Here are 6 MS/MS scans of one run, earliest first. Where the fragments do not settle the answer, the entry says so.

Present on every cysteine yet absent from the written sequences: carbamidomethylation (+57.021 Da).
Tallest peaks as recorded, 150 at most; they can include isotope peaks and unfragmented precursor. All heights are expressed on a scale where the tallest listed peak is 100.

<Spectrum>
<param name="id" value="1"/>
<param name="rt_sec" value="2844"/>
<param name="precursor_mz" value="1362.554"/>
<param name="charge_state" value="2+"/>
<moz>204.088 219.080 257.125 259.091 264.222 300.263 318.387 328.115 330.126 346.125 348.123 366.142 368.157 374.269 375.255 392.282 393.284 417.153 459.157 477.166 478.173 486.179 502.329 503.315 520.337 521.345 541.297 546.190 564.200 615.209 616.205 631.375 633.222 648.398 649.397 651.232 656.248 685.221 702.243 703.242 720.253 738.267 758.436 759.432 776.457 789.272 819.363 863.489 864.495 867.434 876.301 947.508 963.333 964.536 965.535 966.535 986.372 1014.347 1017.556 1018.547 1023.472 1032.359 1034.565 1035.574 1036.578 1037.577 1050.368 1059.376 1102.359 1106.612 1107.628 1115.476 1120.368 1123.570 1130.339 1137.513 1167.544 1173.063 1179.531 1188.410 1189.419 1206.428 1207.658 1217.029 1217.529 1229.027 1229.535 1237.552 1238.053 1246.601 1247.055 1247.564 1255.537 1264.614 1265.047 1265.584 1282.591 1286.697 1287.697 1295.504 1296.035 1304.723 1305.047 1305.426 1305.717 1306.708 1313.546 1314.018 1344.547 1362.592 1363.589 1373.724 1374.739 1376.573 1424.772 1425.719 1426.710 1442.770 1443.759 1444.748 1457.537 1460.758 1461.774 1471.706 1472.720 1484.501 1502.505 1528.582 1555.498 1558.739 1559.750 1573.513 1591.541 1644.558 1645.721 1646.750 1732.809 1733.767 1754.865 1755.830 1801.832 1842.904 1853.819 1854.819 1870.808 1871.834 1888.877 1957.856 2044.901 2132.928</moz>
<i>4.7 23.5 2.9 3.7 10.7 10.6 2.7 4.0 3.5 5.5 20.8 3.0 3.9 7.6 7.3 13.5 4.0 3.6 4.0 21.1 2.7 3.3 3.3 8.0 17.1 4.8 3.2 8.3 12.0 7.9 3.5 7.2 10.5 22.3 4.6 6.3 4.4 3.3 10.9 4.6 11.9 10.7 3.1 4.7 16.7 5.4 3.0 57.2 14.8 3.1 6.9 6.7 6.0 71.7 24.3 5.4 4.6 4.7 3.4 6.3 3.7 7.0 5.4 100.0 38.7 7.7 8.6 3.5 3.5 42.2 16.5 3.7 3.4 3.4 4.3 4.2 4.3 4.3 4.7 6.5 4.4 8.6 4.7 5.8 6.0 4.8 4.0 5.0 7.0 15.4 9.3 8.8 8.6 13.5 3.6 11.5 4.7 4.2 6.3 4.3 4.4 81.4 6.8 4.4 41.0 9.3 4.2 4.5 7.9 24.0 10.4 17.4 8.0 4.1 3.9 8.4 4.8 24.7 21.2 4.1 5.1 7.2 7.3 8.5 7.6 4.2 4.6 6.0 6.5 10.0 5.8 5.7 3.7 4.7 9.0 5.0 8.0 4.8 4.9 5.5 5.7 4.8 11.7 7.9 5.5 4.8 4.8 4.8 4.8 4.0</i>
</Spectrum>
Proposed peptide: M(ox)AEESSSSS(ph)SSSS(ph)PTAATSQQQQLK(+4)
Confidence: 0.60
Lower-ranked matches: M(ox)AEESSSS(ph)SSSSS(ph)PTAATSQQQQLK(+4) [0.25]; M(ox)AEESSSSSS(ph)SSS(ph)PTAATSQQQQLK(+4) [0.05]
Protein match: Cullin-4B (CUL4B, Q13620) | Organism: Homo sapiens | Measured neutral mass: 2723.093 Da
Assignments (first sequence):
m/z 264.222: y2
m/z 392.282: y3
m/z 520.337: y4
m/z 648.398: y5
m/z 776.457: y6
m/z 863.489: y7
m/z 964.536: y8
m/z 1035.574: y9
m/z 1106.612: y10
m/z 1207.658: y11
m/z 1304.723: y12
m/z 1471.706: y13
m/z 1558.739: y14
m/z 1732.809: y16
m/z 219.080: b2
m/z 348.123: b3
m/z 477.166: b4
m/z 564.200: b5
m/z 651.232: b6
m/z 738.267: b7
m/z 374.269: y3-H2O
m/z 375.255: y3-NH3
m/z 502.329: y4-H2O
m/z 503.315: y4-NH3
m/z 631.375: y5-NH3
m/z 759.432: y6-NH3
m/z 947.508: y8-NH3
m/z 1017.556: y9-H2O
m/z 1018.547: y9-NH3
m/z 1286.697: y12-H2O
m/z 1287.697: y12-NH3
m/z 1373.724: y13-H3PO4
m/z 1460.758: y14-H3PO4
m/z 1801.832: y17-H3PO4
m/z 1888.877: y18-H3PO4
m/z 459.157: b4-H2O
m/z 546.190: b5-H2O
m/z 633.222: b6-H2O
m/z 720.253: b7-H2O
m/z 1102.359: b11-CH4SO
m/z 1591.541: b16-H3PO4
m/z 257.125: int QQ
m/z 259.091: int EE
m/z 328.115: int EES-H2O
m/z 346.125: int EES
m/z 393.284: y3 13C
m/z 478.173: b4 13C
m/z 521.345: y4 13C
m/z 649.397: y5 13C
m/z 864.495: y7 13C
m/z 965.535: y8 13C
m/z 966.535: y8 13C2
m/z 1036.578: y9 13C
m/z 1037.577: y9 13C2
m/z 1305.717: y12 13C
m/z 1374.739: y13-H3PO4 13C
m/z 1472.720: y13 13C
m/z 1559.750: y14 13C

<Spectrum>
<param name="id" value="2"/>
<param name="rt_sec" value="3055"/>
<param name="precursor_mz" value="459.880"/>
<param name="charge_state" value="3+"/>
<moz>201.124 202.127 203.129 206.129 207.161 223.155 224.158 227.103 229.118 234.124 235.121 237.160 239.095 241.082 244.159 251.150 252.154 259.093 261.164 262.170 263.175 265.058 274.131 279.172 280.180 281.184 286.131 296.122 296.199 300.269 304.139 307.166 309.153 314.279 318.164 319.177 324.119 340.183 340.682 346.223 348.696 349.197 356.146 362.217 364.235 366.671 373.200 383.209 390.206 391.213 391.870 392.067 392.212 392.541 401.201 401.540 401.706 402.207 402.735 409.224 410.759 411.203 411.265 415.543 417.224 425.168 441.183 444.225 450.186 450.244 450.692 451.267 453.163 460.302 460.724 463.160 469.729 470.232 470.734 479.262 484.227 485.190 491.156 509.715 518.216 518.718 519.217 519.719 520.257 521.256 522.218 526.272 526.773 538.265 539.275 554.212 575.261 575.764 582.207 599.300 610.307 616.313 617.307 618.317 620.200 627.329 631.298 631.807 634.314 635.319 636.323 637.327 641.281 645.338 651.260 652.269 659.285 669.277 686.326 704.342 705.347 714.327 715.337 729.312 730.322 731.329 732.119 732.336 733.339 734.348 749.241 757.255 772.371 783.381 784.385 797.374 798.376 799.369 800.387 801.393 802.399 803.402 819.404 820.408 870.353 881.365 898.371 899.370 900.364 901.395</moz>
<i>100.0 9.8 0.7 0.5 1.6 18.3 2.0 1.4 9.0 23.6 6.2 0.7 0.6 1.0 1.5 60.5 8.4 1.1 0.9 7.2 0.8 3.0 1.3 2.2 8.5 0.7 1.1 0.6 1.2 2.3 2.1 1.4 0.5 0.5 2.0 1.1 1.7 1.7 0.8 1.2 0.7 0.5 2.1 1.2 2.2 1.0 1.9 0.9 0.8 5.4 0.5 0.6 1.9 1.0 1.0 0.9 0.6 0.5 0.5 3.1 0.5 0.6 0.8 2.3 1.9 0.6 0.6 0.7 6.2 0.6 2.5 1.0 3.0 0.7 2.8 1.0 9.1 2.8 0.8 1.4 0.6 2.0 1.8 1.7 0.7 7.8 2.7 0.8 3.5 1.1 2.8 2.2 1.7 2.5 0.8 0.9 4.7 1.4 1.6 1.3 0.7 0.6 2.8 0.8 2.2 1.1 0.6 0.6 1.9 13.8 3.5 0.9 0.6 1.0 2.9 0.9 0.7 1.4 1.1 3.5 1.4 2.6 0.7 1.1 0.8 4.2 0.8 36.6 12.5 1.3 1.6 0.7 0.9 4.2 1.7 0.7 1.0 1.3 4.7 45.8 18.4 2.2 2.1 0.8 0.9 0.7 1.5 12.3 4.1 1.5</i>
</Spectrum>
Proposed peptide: DLLHPS(ph)PEEEK(+4)
Confidence: 0.99
Modified residues: phosphorylation on S6 and a SILAC label on K11 | Molecular formula: C56H85[2H]4N14O24P | Explained intensity: 70% | Protein match: Small ribosomal subunit protein eS27 (RPS27, P42677) | Organism: Homo sapiens | Measured neutral mass: 1376.618 Da | Order taken from the database: P5-S6, E10-K11
Assignments:
m/z 280.180: y2
m/z 409.224: y3
m/z 538.265: y4
m/z 635.319: y5
m/z 318.164: y5++
m/z 899.370: y7
m/z 450.186: y7++
m/z 518.718: y8++
m/z 575.261: y9++
m/z 631.807: y10++
m/z 229.118: b2
m/z 479.262: b4
m/z 262.170: y2-H2O
m/z 391.213: y3-H2O
m/z 520.257: y4-H2O
m/z 617.307: y5-H2O
m/z 704.342: y6-H3PO4
m/z 801.393: y7-H3PO4
m/z 881.365: y7-H2O
m/z 401.201: y7-H3PO4++
m/z 441.183: y7-H2O++
m/z 469.729: y8-H3PO4++
m/z 509.715: y8-H2O++
m/z 526.272: y9-H3PO4++
m/z 645.338: b6-H3PO4
m/z 201.124: a2
m/z 451.267: a4
m/z 223.155: int LH-CO
m/z 227.103: int PE
m/z 235.121: int HP
m/z 241.082: int EE-H2O
m/z 251.150: int LH
m/z 259.093: int EE
m/z 265.058: int PS(ph)
m/z 356.146: int PEE
m/z 364.235: int LLH
m/z 485.190: int PEEE
m/z 491.156: int PS(ph)PE
m/z 620.200: int PS(ph)PEE
m/z 749.241: int PS(ph)PEEE
m/z 202.127: a2 13C
m/z 203.129: a2 13C2
m/z 224.158: int LH-CO 13C
m/z 252.154: int LH 13C
m/z 263.175: y2-H2O 13C
m/z 281.184: y2 13C
m/z 392.212: y3-H2O 13C
m/z 401.706: y7-H3PO4++ 13C
m/z 402.207: y7-H3PO4++ 13C2
m/z 450.692: y7++ 13C
m/z 470.232: y8-H3PO4++ 13C
m/z 470.734: y8-H3PO4++ 13C2
m/z 519.217: y8++ 13C
m/z 519.719: y8++ 13C2
m/z 521.256: y4-H2O 13C
m/z 526.773: y9-H3PO4++ 13C
m/z 575.764: y9++ 13C
m/z 636.323: y5 13C
m/z 637.327: y5 13C2
m/z 705.347: y6-H3PO4 13C
m/z 802.399: y7-H3PO4 13C
m/z 803.402: y7-H3PO4 13C2

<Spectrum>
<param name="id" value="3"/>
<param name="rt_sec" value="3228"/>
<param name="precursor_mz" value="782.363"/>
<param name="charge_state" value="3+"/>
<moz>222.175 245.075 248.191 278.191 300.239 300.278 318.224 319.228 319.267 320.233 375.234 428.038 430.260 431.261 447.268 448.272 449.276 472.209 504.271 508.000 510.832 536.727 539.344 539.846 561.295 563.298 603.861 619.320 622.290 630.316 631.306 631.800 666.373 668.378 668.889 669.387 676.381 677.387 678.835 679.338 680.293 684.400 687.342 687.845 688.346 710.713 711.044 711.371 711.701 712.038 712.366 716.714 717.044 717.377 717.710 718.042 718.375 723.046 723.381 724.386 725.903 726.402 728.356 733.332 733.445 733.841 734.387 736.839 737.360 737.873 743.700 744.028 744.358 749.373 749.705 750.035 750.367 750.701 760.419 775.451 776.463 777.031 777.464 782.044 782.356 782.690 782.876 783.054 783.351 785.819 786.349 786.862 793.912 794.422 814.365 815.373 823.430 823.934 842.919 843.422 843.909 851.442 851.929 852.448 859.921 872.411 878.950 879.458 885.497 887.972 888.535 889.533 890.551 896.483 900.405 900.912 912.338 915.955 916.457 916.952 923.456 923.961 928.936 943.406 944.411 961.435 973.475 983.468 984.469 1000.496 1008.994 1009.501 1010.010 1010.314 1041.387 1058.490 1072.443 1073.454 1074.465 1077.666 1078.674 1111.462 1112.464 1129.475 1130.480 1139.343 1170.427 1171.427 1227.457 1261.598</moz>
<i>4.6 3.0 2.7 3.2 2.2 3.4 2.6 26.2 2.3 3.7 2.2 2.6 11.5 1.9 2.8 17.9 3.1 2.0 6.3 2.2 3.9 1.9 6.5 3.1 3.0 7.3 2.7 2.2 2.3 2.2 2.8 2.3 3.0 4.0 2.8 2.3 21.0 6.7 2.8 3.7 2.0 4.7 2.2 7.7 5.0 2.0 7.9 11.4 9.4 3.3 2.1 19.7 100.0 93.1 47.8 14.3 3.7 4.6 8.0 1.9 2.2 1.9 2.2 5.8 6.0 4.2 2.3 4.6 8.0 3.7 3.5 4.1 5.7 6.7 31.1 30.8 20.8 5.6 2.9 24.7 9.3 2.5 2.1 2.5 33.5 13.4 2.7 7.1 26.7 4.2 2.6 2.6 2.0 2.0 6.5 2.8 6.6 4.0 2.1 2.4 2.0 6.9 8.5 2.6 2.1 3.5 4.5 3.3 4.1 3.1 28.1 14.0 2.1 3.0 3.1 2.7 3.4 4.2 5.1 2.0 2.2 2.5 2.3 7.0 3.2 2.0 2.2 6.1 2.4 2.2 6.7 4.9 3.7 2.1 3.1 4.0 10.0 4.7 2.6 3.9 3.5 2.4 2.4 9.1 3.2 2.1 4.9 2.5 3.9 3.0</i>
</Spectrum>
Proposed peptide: K(+4)GNAEGS(ph)S(ph)DEEGK(+4)LVIDEPAK(+4)
Confidence: 0.99
Modified residues: a SILAC label on K1, phosphorylation on S7, phosphorylation on S8, a SILAC label on K13 and a SILAC label on K21 | Molecular formula: C90H139[2H]12N25O43P2 | Explained intensity: 33% | Protein match: Hepatoma-derived growth factor (HDGF, P51858) | Organism: Homo sapiens | Measured neutral mass: 2344.067 Da | Order taken from the database: K1-A4, A20-K21
Assignments:
m/z 222.175: y2
m/z 319.228: y3
m/z 448.272: y4
m/z 563.298: y5
m/z 676.381: y6
m/z 775.451: y7
m/z 888.535: y8
m/z 510.832: y9++
m/z 1077.666: y10
m/z 539.344: y10++
m/z 603.861: y11++
m/z 668.378: y12++
m/z 725.903: y13++
m/z 375.234: b4
m/z 504.271: b5
m/z 561.295: b6
m/z 1010.314: b9
m/z 1139.343: b10
m/z 785.819: b14++
m/z 430.260: y4-H2O
m/z 760.419: y14-H3PO4++
m/z 843.909: y15-H3PO4++
m/z 872.411: y16-H3PO4++
m/z 630.316: b7-H3PO4
m/z 912.338: b9-H3PO4
m/z 1041.387: b10-H3PO4
m/z 1170.427: b11-H3PO4
m/z 1227.457: b12-H3PO4
m/z 680.293: b13-H3PO4++
m/z 736.839: b14-H3PO4++
m/z 842.919: b16-H3PO4++
m/z 900.405: b17-H3PO4++
m/z 749.705: p-H3PO4+++
m/z 245.075: int DE
m/z 320.233: y3 13C
m/z 431.261: y4-H2O 13C
m/z 449.276: y4 13C
m/z 539.846: y10++ 13C
m/z 677.387: y6 13C
m/z 726.402: y13++ 13C
m/z 750.035: p-H3PO4+++ 13C
m/z 750.367: p-H3PO4+++ 13C2
m/z 750.701: p-H3PO4+++ 13C3
m/z 843.422: b16-H3PO4++ 13C
m/z 889.533: y8 13C
m/z 900.912: b17-H3PO4++ 13C
m/z 1078.674: y10 13C
m/z 1171.427: b11-H3PO4 13C

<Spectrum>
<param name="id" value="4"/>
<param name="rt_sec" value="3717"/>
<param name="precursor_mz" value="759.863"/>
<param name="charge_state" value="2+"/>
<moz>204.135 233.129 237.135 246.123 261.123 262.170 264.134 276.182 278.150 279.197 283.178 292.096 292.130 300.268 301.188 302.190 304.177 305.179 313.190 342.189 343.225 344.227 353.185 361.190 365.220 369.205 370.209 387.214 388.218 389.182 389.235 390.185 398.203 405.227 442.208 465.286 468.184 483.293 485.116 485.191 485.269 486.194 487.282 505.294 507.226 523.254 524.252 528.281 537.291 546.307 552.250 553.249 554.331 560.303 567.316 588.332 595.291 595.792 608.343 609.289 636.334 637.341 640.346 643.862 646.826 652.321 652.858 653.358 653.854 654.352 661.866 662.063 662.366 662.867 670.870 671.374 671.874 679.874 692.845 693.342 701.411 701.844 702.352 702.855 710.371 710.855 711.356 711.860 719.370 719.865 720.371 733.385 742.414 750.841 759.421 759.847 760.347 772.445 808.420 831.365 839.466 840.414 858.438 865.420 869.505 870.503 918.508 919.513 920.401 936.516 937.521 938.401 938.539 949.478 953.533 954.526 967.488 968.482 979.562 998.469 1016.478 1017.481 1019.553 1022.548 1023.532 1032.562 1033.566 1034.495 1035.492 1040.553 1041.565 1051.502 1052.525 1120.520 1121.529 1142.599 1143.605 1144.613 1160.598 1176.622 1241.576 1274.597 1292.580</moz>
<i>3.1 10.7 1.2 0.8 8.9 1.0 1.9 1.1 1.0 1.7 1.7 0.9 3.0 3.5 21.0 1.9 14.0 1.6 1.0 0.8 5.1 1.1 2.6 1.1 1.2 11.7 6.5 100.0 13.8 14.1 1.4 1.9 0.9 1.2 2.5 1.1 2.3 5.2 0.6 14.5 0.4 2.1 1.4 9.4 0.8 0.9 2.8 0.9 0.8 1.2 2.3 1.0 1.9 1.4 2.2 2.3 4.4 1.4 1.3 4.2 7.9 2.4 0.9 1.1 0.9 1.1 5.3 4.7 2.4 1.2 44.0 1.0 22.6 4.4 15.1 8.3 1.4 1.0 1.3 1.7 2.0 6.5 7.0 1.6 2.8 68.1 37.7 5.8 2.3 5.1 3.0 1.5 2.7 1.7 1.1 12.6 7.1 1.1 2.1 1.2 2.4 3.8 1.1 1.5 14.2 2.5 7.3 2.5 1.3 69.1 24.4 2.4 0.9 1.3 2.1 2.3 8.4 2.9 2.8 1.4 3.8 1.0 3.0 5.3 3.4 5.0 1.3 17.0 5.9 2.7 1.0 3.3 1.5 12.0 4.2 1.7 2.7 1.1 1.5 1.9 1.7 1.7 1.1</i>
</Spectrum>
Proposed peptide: PYQYPALT(ph)PEQK(+4)
Confidence: 0.90
Modified residues: phosphorylation on T8 and a SILAC label on K12 | Molecular formula: C67H96[2H]4N15O23P | Explained intensity: 11% | Protein match: Fructose-bisphosphate aldolase A (ALDOA, P04075) | Organism: Homo sapiens | Measured neutral mass: 1517.711 Da | Order taken from the database: P1-Y2, P5-T8, P9-E10, Q11-K12
Assignments:
m/z 279.197: y2
m/z 505.294: y4
m/z 967.488: y8
m/z 261.123: b2
m/z 389.182: b3
m/z 552.250: b4
m/z 262.170: y2-NH3
m/z 487.282: y4-H2O
m/z 588.332: y5-H3PO4
m/z 701.411: y6-H3PO4
m/z 772.445: y7-H3PO4
m/z 869.505: y8-H3PO4
m/z 949.478: y8-H2O
m/z 1032.562: y9-H3PO4
m/z 1241.576: y10-NH3
m/z 233.129: a2
m/z 361.190: a3
m/z 524.252: a4
m/z 390.185: b3 13C
m/z 553.249: b4 13C
m/z 870.503: y8-H3PO4 13C
m/z 1033.566: y9-H3PO4 13C

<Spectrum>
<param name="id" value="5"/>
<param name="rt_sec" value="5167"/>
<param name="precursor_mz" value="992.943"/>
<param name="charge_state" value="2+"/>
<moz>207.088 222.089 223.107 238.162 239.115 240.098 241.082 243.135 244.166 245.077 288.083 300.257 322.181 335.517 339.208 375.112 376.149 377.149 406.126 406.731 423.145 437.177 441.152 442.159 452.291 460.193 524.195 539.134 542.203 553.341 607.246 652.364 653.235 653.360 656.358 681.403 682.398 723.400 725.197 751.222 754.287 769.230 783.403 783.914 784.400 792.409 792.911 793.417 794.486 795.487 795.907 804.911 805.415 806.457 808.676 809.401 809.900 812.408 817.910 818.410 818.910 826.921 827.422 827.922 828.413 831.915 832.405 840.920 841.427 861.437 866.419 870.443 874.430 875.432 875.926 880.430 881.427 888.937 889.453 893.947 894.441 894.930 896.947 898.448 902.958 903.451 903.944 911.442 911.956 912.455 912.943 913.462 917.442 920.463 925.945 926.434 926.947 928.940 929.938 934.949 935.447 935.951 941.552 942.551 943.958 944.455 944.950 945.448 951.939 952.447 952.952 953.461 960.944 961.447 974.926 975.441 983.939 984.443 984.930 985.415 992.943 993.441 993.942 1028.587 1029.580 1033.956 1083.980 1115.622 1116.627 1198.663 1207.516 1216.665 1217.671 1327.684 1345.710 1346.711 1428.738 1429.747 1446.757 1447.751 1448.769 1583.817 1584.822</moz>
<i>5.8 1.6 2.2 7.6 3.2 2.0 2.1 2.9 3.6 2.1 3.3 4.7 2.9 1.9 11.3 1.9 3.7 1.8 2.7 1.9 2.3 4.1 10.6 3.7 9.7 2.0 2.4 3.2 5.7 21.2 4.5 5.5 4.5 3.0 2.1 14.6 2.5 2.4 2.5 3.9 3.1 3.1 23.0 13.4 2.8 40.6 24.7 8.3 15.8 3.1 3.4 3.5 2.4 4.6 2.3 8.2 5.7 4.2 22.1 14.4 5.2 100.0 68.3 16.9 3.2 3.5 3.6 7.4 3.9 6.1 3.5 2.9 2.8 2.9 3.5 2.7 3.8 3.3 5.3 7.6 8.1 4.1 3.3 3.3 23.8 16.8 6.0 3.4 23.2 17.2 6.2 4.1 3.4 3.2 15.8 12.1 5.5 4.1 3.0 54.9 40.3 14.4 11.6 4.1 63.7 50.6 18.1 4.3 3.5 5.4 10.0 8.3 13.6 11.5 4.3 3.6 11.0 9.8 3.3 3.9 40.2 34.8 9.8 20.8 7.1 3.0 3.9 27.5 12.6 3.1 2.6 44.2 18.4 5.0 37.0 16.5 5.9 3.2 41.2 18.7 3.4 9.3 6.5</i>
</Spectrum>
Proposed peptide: M(ox)SS(ph)HTETSSFLQTLTGR(+6)
Confidence: 0.65
Lower-ranked matches: M(ox)S(ph)SHTETSSFLQTLTGR(+6) [0.35]
Protein match: Dedicator of cytokinesis protein 7 (DOCK7, Q96N67) | Organism: Homo sapiens | Measured neutral mass: 1983.871 Da
Assignments (first sequence):
m/z 238.162: y2
m/z 339.208: y3
m/z 452.291: y4
m/z 553.341: y5
m/z 681.403: y6
m/z 794.486: y7
m/z 941.552: y8
m/z 1028.587: y9
m/z 1115.622: y10
m/z 1216.665: y11
m/z 1345.710: y12
m/z 1446.757: y13
m/z 1583.817: y14
m/z 792.409: y14++
m/z 539.134: b4
m/z 769.230: b6
m/z 322.181: y3-NH3
m/z 1198.663: y11-H2O
m/z 1327.684: y12-H2O
m/z 1428.738: y13-H2O
m/z 783.403: y14-H2O++
m/z 826.921: y15-H3PO4++
m/z 870.443: y16-H3PO4++
m/z 441.152: b4-H3PO4
m/z 542.203: b5-H3PO4
m/z 751.222: b6-H2O
m/z 943.958: p-H3PO4++
m/z 960.944: p-CH4SO++
m/z 983.939: p-H2O++
m/z 992.943: p++
m/z 239.115: int HT
m/z 442.159: b4-H3PO4 13C
m/z 792.911: y14++ 13C
m/z 793.417: y14++ 13C2
m/z 795.487: y7 13C
m/z 827.422: y15-H3PO4++ 13C
m/z 827.922: y15-H3PO4++ 13C2
m/z 942.551: y8 13C
m/z 944.455: p-H3PO4++ 13C
m/z 944.950: p-H3PO4++ 13C2
m/z 945.448: p-H3PO4++ 13C3
m/z 961.447: p-CH4SO++ 13C
m/z 984.443: p-H2O++ 13C
m/z 993.441: p++ 13C
m/z 993.942: p++ 13C2
m/z 1116.627: y10 13C
m/z 1217.671: y11 13C
m/z 1346.711: y12 13C
m/z 1429.747: y13-H2O 13C
m/z 1447.751: y13 13C
m/z 1584.822: y14 13C

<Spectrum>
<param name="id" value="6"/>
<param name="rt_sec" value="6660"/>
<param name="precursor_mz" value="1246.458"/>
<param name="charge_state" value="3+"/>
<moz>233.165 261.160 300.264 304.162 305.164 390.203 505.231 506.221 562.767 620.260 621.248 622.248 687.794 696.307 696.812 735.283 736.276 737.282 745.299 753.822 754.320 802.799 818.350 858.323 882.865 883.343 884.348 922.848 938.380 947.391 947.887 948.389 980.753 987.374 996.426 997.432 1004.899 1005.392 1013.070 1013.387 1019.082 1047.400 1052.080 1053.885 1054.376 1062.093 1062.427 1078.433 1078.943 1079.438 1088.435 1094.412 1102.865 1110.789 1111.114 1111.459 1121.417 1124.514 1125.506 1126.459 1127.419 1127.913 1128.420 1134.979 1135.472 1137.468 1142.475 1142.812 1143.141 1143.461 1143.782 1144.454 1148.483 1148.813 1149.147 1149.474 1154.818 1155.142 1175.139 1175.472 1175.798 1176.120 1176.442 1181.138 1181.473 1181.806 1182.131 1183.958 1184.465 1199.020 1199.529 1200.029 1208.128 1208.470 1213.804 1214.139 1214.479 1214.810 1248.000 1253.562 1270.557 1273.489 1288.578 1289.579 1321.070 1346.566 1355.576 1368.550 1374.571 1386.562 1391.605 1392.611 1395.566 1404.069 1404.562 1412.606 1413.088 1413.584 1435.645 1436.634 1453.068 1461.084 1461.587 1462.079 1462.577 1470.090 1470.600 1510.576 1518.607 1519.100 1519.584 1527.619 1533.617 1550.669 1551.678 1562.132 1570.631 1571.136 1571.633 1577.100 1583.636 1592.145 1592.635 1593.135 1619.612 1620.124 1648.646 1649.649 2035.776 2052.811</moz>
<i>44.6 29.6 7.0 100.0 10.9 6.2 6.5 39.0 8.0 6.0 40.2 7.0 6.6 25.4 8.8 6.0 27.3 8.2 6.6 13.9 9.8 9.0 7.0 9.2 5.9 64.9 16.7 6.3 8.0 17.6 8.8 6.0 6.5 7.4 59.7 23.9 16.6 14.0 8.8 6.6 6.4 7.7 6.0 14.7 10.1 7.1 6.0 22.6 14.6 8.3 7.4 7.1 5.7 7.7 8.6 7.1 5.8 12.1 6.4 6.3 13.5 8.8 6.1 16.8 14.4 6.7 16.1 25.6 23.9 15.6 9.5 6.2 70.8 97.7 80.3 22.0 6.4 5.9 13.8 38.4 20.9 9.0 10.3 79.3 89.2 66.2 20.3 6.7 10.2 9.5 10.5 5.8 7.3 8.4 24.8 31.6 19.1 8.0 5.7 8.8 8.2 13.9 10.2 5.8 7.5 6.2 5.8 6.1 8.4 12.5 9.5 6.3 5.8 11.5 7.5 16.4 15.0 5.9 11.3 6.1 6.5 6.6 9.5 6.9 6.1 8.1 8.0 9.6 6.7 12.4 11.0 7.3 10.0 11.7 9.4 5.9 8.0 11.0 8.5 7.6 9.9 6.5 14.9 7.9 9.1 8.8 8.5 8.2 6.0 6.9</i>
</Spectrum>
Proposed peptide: LFEDDDS(ph)NEKLFDEEEDS(ph)S(ph)EKLFDDSDER
Confidence: 0.95
Modified residues: phosphorylation on S7, phosphorylation on S18 and phosphorylation on S19 | Molecular formula: C146H216N35O74P3 | Explained intensity: 34% | Protein match: 17S U2 SnRNP complex component HTATSF1 (HTATSF1, O43719) | Organism: Homo sapiens | Measured neutral mass: 3736.352 Da | Order taken from the database: L1-F2, S7-F12, D17-S19, S26-D27, E28-R29
Assignments:
m/z 304.162: y2
m/z 506.221: y4
m/z 621.248: y5
m/z 736.276: y6
m/z 883.343: y7
m/z 996.426: y8
m/z 1124.514: y9
m/z 562.767: y9++
m/z 1253.562: y10
m/z 261.160: b2
m/z 390.203: b3
m/z 505.231: b4
m/z 620.260: b5
m/z 735.283: b6
m/z 1533.617: b12
m/z 1648.646: b13
m/z 2035.776: b16
m/z 745.299: y12-H3PO4++
m/z 1053.885: y17-H3PO4++
m/z 1127.419: y18-H3PO4++
m/z 1183.958: y19-H3PO4++
m/z 1510.576: y24-H3PO4++
m/z 1047.400: b9-H3PO4
m/z 1288.578: b11-H3PO4
m/z 1368.550: b11-H2O
m/z 1435.645: b12-H3PO4
m/z 1550.669: b13-H3PO4
m/z 2052.811: b17-H3PO4
m/z 233.165: a2
m/z 1213.804: p-H3PO4+++
m/z 305.164: y2 13C
m/z 622.248: y5 13C
m/z 737.282: y6 13C
m/z 884.348: y7 13C
m/z 997.432: y8 13C
m/z 1127.913: y18-H3PO4++ 13C
m/z 1128.420: y18-H3PO4++ 13C2
m/z 1184.465: y19-H3PO4++ 13C
m/z 1214.139: p-H3PO4+++ 13C
m/z 1214.479: p-H3PO4+++ 13C2
m/z 1214.810: p-H3PO4+++ 13C3
m/z 1289.579: b11-H3PO4 13C
m/z 1551.678: b13-H3PO4 13C
m/z 1649.649: b13 13C

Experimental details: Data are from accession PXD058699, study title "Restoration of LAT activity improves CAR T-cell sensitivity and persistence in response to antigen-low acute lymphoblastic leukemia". Source species: Homo sapiens. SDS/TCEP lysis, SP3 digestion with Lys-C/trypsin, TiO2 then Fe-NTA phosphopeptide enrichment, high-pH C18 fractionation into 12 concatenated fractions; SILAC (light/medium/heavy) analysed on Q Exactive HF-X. Sample details: strain: Jurkat (CD22BBz CAR clone) co-incubated with NALM6; material: cells; time: 15 min co-incubation; extract: phosphopeptides (TiO2 and Fe-NTA enrichment); fraction: high pH fraction 5. The peptides result from digestion with trypsin. MS2 spectra: HCD, acquired on Q Exactive HF-X.